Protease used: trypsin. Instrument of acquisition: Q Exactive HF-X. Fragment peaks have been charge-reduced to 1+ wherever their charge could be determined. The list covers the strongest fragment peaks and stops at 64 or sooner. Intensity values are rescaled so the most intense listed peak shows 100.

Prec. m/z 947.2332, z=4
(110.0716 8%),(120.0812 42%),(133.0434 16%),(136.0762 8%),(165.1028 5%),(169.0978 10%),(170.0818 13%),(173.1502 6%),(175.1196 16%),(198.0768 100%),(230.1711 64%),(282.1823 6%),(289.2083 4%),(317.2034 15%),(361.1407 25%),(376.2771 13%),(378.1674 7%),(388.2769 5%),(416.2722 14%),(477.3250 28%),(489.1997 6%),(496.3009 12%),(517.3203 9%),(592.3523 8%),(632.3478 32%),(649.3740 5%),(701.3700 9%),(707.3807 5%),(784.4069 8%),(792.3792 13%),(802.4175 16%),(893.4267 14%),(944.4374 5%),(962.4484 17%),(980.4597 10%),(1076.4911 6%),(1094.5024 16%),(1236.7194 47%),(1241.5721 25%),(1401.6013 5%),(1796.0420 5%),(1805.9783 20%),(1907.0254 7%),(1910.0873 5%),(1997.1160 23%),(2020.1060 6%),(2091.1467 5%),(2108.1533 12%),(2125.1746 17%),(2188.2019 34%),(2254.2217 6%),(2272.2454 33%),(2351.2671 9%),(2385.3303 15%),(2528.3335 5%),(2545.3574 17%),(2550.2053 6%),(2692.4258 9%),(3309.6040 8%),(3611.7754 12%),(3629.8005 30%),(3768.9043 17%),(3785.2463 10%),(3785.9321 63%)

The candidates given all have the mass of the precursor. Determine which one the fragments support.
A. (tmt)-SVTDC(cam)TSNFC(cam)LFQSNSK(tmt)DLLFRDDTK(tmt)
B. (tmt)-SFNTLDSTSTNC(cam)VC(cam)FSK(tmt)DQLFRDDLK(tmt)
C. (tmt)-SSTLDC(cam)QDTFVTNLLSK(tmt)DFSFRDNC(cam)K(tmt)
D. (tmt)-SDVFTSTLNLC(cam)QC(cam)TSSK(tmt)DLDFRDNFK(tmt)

It is A, (tmt)-SVTDC(cam)TSNFC(cam)LFQSNSK(tmt)DLLFRDDTK(tmt).

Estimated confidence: confident, 99%
Fragment matches: 230.1711 whole tag; 3785.9321 precursor; 1236.7194 y_8; 120.0812 immonium F; 2272.2454 y_15; 632.3478 b_4; 477.3250 y_2; 1241.5721 b_9; 1997.1160 y_13; 962.4484 b_7-H2O; 2545.3574 y_17; 2125.1746 y_14; 133.0434 immonium C(cam); 1094.5024 b_8; 2385.3303 y_16; 317.2034 b_1; 416.2722 b_2; 893.4267 b_6; 792.3792 b_5; 376.2771 y_1; 2108.1533 y_14-NH3; 980.4597 b_7; 2692.4258 y_18; 517.3203 b_3; 592.3523 y_3; 3309.6040 b_24; 1076.4911 b_8-H2O; 2254.2217 y_15-H2O; 2550.2053 b_18; 388.2769 a_2; 1796.0420 y_11; 1910.0873 y_12; 707.3807 y_4; 1401.6013 b_10; 2528.3335 y_17-NH3; 289.2083 a_1